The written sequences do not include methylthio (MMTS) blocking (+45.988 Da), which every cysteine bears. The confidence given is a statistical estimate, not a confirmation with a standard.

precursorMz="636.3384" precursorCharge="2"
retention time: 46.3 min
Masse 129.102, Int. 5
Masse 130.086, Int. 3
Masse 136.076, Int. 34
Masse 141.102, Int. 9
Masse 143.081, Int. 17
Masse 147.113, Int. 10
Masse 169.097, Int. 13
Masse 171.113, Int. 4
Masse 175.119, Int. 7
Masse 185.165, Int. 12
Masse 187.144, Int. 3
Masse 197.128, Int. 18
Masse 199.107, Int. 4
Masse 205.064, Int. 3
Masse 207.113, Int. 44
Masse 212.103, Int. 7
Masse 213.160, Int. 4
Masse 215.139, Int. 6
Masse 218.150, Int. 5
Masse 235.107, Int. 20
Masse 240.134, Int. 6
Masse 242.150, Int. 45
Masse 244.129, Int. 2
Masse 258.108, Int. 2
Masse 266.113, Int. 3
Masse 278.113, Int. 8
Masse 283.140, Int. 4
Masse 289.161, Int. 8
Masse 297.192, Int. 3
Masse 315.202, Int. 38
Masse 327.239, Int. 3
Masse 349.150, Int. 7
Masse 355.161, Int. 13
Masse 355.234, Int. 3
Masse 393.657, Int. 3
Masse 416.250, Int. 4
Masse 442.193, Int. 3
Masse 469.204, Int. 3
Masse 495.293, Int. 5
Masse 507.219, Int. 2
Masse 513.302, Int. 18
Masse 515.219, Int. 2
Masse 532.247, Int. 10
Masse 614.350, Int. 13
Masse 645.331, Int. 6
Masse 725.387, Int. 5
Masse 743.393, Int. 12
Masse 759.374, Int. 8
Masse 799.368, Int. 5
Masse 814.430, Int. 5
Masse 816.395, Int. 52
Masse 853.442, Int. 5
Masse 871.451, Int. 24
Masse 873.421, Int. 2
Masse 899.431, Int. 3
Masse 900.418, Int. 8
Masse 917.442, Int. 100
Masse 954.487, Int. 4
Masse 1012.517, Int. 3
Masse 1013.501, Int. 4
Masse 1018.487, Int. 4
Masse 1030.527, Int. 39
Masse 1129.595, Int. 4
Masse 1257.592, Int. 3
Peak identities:
y1 175.119
y2 289.161
y4 532.247
y5 645.331
y6 759.374
y7 816.395
y8 917.442
y9 1030.527
y10 1129.595
b2 143.081
b3 242.150
b4 355.234
b6 513.302
y4-NH3 515.219
y7-NH3 799.368
y8-H2O 899.431
y8-NH3 900.418
y9-H2O 1012.517
y9-NH3 1013.501
b6-H2O 495.293
a4 327.239
AV internal 171.113
VI-CO internal 185.165
IT-CO internal 187.144
IT-H2O internal 197.128
VI internal 213.160
IT internal 215.139
Best candidate: AAVITGNLNENR
Certainty: 99%
Chemical formula: C52H90N18O19; Precursor mass error: -0.6 ppm; Matched intensity: 54%; From protein: RRM domain-containing protein (AXG93_203s1170, A0A176VK52); Position in protein: 434-445
Another precursor seems to contribute: AYNPAADSTM[Oxidation]GAETPTPAK/3 at m/z 636.96, with y1 147.113, y2 218.150, b2 235.107, y3 315.202, b3 349.150, y4 416.250, y6 614.350, y7 743.393, y8 814.430, y9 871.451, y10 1018.487

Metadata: The sample analysed here came from Marchantia polymorpha. The proteins underwent trypsin digestion. The instrument in this experiment was Orbitrap Exploris 480; ions were fragmented by HCD.